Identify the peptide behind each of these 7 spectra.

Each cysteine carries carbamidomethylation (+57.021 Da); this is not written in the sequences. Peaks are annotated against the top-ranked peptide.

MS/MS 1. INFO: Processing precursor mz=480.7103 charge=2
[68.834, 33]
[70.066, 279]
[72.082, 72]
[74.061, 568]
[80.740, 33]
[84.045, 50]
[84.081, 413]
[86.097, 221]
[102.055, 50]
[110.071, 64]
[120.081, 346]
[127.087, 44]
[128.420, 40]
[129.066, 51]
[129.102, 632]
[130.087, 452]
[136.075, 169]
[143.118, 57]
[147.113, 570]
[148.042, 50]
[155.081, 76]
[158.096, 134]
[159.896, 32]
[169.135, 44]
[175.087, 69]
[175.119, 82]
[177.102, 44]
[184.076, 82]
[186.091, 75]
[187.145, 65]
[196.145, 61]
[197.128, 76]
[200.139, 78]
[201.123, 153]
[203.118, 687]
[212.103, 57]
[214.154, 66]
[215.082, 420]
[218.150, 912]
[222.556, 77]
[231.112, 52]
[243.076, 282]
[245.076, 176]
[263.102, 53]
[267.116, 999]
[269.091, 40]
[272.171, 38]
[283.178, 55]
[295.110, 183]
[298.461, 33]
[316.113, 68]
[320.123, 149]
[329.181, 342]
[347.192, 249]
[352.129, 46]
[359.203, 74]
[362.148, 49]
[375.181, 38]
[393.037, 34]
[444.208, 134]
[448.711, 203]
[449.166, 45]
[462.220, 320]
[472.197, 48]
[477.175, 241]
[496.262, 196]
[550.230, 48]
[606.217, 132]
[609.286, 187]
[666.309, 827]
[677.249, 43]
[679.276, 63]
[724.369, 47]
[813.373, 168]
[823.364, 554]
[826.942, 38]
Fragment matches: 147.113 y1 +K, 218.150 y2 +A, 347.192 y3 +E, 462.220 y4 +D, 609.286 y5 +F, 666.309 y6 +G, 813.373 y7 +F, 295.110 b2 +M(ox)F, 352.129 b3 +G, 129.102 y1-H2O, 130.087 y1-NH3, 200.139 y2-H2O, 201.123 y2-NH3, 329.181 y3-H2O, 444.208 y4-H2O, 231.112 b2-CH4SO, 550.230 b5-CH4SO, 267.116 a2, 448.711 precursor-CH4SO 2+, 472.197 precursor-NH3 2+, 245.076 int. DE, 263.102 int. FD, 316.113 int. DEA, 320.123 int. GFD, 449.166 int. GFDE, 84.045 imm E-H2O, 84.081 imm K-NH3, 102.055 imm E, 120.081 imm F
First choice: M(ox)FGFDEAK
Conf.: 0.99
Modified residues: oxidation on M1
Intensity explained: 58%
Backbone bonds with an ion: 7 of 7

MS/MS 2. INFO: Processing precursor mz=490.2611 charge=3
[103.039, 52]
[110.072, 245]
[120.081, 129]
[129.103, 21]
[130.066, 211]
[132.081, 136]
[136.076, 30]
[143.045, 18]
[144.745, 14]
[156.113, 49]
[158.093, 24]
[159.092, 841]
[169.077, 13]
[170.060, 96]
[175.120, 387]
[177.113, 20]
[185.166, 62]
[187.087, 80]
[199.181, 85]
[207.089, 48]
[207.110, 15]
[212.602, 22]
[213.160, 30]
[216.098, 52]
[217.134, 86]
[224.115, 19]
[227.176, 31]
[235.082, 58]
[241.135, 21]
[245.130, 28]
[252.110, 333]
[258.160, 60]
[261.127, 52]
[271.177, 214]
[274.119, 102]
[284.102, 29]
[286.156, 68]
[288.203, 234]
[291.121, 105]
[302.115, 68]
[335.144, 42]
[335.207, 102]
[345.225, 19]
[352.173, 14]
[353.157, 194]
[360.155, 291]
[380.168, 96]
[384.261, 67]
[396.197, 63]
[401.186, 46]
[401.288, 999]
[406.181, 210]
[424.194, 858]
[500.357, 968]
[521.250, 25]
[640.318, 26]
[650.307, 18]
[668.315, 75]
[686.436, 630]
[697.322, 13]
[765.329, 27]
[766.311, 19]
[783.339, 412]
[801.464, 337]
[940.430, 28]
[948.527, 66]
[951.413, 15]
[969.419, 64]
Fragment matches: 175.120 y1 +R, 288.203 y2 +L, 401.288 y3 +I, 500.357 y4 +V, 686.436 y5 +W, 801.464 y6 +D, 948.527 y7 +F, 252.110 b2 +HN, 353.157 b3 +T, 424.194 b4 +A, 212.602 b4 2+, 521.250 b5 +P, 261.127 b5 2+, 668.315 b6 +F, 783.339 b7 +D, 969.419 b8 +W, 158.093 y1-NH3, 271.177 y2-NH3, 384.261 y3-NH3, 335.207 y5-NH3 2+, 235.082 b2-NH3, 335.144 b3-H2O, 406.181 b4-H2O, 650.307 b6-H2O, 765.329 b7-H2O, 766.311 b7-NH3, 951.413 b8-H2O, 224.115 a2, 396.197 a4, 640.318 a6, 185.166 int. VI-CO, 199.181 int. IL-CO, 213.160 int. VI, 216.098 int. NT, 217.134 int. PF-CO, 227.176 int. IL, 245.130 int. PF, 258.160 int. WV-CO, 274.119 int. DW-CO, 286.156 int. WV, 302.115 int. DW, 360.155 int. PFD, 110.072 imm H, 120.081 imm F, 159.092 imm W
First choice: HNTAPFDWVILR
Conf.: 0.99
Modified residues: none
Intensity explained: 88%
Backbone bonds with an ion: 10 of 11

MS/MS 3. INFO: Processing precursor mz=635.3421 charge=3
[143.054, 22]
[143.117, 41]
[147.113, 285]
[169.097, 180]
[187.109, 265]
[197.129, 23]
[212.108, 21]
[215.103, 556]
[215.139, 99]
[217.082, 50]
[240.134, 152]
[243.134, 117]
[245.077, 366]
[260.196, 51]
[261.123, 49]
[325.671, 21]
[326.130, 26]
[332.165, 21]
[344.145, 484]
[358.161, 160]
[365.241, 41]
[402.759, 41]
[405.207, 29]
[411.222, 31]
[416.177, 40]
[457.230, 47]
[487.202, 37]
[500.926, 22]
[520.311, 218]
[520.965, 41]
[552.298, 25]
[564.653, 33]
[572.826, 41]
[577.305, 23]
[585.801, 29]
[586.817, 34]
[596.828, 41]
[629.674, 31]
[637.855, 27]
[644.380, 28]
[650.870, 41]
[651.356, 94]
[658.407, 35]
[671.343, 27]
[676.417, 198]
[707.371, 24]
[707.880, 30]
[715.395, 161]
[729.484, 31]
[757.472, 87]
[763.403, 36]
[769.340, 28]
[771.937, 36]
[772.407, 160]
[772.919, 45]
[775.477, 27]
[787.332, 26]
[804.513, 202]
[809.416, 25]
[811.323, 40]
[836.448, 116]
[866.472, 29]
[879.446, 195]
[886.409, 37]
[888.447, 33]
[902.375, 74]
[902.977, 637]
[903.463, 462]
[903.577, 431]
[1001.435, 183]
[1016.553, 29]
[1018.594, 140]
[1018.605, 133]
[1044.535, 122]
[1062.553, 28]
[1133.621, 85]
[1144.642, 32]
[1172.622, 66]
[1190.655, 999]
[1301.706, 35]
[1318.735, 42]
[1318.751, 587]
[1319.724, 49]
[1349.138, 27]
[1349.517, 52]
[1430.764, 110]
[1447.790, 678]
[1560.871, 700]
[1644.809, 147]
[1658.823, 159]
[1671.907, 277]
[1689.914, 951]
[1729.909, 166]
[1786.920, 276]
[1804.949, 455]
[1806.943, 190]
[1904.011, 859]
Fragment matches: 147.113 y1 +K, 260.196 y2 +I, 520.311 y4 +PY, 676.417 y5 +R, 804.513 y6 +K, 402.759 y6 2+, 903.577 y7 +V, 1018.605 y8 +D, 1133.621 y9 +D, 1190.655 y10 +G, 1318.751 y11 +K, 1447.790 y12 +E, 1560.871 y13 +L, 520.965 y13 3+, 1689.914 y14 +E, 1804.949 y15 +D, 902.977 y15 2+, 215.103 b2 +VD, 344.145 b3 +E, 457.230 b4 +L, 886.409 b8, 1001.435 b9 +D, 1644.809 b14, 879.446 b15 2+ +I, 586.817 y10-H2O 2+, 1301.706 y11-NH3, 650.870 y11-H2O 2+, 651.356 y11-NH3 2+, 1430.764 y12-NH3, 715.395 y12-H2O 2+, 771.937 y13-H2O 2+, 1671.907 y14-H2O, 836.448 y14-H2O 2+, 1786.920 y15-H2O, 326.130 b3-H2O, 187.109 a2, 629.674 precursor-NH3 3+, 1904.011 precursor, 215.139 int. EL-CO, 217.082 int. DE-CO, 243.134 int. EL, 245.077 int. DE, 261.123 int. PY, 358.161 int. DEL, 416.177 int. KGDD, 487.202 int. DELE
First choice: VDELEKGDDVKRPYIK
Conf.: 0.99
Modified residues: none
Intensity explained: 79%
Backbone bonds with an ion: 14 of 15

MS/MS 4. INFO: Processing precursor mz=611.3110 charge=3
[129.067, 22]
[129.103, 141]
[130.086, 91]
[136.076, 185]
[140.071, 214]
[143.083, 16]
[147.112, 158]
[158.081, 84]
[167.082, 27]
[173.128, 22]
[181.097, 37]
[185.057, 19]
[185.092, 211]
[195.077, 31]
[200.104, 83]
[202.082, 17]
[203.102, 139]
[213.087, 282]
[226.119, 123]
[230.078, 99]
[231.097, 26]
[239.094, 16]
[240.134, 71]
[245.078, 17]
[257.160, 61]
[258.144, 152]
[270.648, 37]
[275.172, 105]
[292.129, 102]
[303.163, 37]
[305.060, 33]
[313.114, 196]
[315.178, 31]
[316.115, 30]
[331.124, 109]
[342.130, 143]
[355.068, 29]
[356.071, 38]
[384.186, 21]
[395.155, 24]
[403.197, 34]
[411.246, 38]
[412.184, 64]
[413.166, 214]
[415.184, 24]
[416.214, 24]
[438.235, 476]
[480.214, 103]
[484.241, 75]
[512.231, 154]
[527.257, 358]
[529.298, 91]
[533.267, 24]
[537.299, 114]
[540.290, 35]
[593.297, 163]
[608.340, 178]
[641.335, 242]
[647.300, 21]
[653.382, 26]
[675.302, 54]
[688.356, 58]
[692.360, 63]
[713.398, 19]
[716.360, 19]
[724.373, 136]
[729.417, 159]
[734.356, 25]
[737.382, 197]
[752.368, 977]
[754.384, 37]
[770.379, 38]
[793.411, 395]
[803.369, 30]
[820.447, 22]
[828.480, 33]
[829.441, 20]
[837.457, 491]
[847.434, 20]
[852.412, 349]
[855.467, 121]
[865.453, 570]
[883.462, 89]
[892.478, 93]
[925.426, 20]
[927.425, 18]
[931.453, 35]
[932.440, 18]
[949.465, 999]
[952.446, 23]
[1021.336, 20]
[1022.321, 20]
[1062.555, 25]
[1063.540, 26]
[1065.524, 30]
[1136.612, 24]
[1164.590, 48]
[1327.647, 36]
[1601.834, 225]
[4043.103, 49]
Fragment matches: 147.112 y1 +K, 275.172 y2 +Q, 438.235 y3 +Y, 537.299 y4 +V, 608.340 y5 +A, 737.382 y6 +E, 852.412 y7 +D, 949.465 y8 +P, 1062.555 y9 +L, 1601.834 y14, 231.097 b2 +ET, 770.379 b7, 883.462 b8 +L, 129.103 y1-H2O, 130.086 y1-NH3, 257.160 y2-H2O, 258.144 y2-NH3, 931.453 y8-H2O, 932.440 y8-NH3, 213.087 b2-H2O, 527.257 b5-H2O, 752.368 b7-H2O, 865.453 b8-H2O, 203.102 a2, 855.467 a8, 226.119 int. PQ, 245.078 int. DE, 292.129 int. YQ, 315.178 int. TGR, 316.115 int. DEA, 342.130 int. PDE, 413.166 int. PDEA, 415.184 int. DEAV, 512.231 int. PDEAV, 675.302 int. PDEAVY, 136.076 imm Y
First choice: ETTGRPQLPDEAVYQK
Conf.: 0.99
Modified residues: none
Intensity explained: 62%
Backbone bonds with an ion: 10 of 15

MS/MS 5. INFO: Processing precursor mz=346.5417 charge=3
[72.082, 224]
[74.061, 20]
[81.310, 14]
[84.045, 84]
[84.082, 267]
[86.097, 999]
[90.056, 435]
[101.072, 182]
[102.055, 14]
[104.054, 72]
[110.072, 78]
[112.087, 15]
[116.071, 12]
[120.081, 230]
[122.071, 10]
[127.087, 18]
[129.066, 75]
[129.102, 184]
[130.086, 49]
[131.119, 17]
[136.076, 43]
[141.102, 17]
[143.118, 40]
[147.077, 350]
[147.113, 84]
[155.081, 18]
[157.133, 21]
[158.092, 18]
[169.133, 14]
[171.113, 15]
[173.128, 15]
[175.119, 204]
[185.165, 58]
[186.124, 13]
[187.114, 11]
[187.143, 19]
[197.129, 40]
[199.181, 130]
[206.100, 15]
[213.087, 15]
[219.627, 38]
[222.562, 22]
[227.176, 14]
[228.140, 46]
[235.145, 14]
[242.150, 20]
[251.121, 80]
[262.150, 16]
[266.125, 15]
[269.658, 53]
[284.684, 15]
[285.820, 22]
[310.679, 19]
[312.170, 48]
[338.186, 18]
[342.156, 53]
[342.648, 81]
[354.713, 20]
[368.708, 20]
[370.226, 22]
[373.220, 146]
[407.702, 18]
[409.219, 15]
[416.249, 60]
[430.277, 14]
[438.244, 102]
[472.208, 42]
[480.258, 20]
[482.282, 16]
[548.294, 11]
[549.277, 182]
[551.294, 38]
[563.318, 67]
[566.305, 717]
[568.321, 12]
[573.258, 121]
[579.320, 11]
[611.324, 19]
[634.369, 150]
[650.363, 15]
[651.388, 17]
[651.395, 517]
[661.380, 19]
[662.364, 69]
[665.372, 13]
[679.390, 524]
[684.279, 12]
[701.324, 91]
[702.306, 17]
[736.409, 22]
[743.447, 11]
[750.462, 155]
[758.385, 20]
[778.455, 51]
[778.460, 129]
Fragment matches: 90.056 y1 +A, 147.077 y2 +G, 438.244 b4, 219.627 b4 2+, 566.305 b5 +Q, 679.390 b6 +I, 778.455 b7 +V, 129.066 y2-H2O, 242.150 y3-H2O, 548.294 b5-H2O, 549.277 b5-NH3, 661.380 b6-H2O, 662.364 b6-NH3, 651.395 a6, 750.462 a7, 143.118 int. LG-CO, 171.113 int. LG, 266.125 int. HQ, 480.258 int. THQI, 72.082 imm V, 74.061 imm T, 84.045 imm Q-NH3, 84.082 imm K-NH3, 86.097 imm L/I, 101.072 imm Q, 110.072 imm H
First choice: KATHQIVLGA
Conf.: 0.99
Modified residues: none
Intensity explained: 63%
Backbone bonds with an ion: 6 of 9

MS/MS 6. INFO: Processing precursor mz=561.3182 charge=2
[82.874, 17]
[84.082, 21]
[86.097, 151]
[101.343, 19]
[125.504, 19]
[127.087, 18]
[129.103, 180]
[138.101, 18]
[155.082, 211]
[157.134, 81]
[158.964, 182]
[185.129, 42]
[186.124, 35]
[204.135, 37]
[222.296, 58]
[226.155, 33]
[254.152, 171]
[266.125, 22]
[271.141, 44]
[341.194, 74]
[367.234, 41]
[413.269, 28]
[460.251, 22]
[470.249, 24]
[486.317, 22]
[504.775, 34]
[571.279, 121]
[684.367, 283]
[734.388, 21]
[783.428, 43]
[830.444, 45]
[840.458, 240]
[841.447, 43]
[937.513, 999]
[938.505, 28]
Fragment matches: 204.135 y2 +GK, 341.194 y3 +H, 571.279 y5 +TE, 684.367 y6 +L, 783.428 y7 +V, 840.458 y8 +G, 937.513 y9 +P, 504.775 y10 2+ +A, 185.129 b2 +IA, 129.103 y1-H2O, 186.124 y2-H2O, 460.251 y9-H2O 2+, 157.134 a2, 127.087 int. PG-CO, 155.082 int. PG, 254.152 int. PGV, 367.234 int. PGVL, 84.082 imm K-NH3, 86.097 imm L/I
First choice: IAPGVLTEHGK
Conf.: 0.99
Modified residues: none
Intensity explained: 82%
Backbone bonds with an ion: 8 of 10
Species: Verticillium dahliae

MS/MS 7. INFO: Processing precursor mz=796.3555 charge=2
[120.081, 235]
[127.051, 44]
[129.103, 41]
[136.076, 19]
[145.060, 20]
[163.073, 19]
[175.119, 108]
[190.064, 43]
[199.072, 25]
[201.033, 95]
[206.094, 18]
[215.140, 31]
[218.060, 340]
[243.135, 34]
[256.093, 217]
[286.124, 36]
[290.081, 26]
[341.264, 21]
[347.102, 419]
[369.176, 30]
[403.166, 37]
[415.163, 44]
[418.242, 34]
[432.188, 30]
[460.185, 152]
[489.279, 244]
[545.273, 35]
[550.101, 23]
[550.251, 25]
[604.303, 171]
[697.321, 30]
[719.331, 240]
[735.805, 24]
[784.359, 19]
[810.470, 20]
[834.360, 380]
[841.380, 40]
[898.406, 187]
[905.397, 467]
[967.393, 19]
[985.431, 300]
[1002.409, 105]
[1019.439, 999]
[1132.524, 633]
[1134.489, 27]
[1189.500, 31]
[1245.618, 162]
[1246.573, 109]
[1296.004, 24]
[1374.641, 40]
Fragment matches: 175.119 y1 +R, 418.242 y4 +GSV, 489.279 y5 +A, 604.303 y6 +D, 719.331 y7 +D, 834.360 y8 +D, 905.397 y9 +A, 1019.439 y10 +N, 1132.524 y11 +L, 1245.618 y12 +L, 1374.641 y13 +E, 218.060 b2 +GC, 347.102 b3 +E, 460.185 b4 +L, 1002.409 y10-NH3, 190.064 a2, 127.051 int. GS-H2O, 145.060 int. GS, 215.140 int. EL-CO, 243.135 int. EL, 290.081 int. CE, 403.166 int. CEL
First choice: GCELLNADDDAGSVR
Conf.: 0.99
Modified residues: only the fixed ones
Intensity explained: 73%
Backbone bonds with an ion: 11 of 14

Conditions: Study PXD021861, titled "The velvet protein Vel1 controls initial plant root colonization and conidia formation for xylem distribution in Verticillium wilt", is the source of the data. Sample from Verticillium dahliae JR2. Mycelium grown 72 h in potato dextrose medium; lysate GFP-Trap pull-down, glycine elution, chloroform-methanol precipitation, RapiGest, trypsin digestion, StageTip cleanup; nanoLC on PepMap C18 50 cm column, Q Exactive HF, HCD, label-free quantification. The protease here was trypsin. The instrument in this experiment was Q Exactive HF. Multiply charged fragments may be listed at their singly charged m/z, since the data were charge-deconvoluted.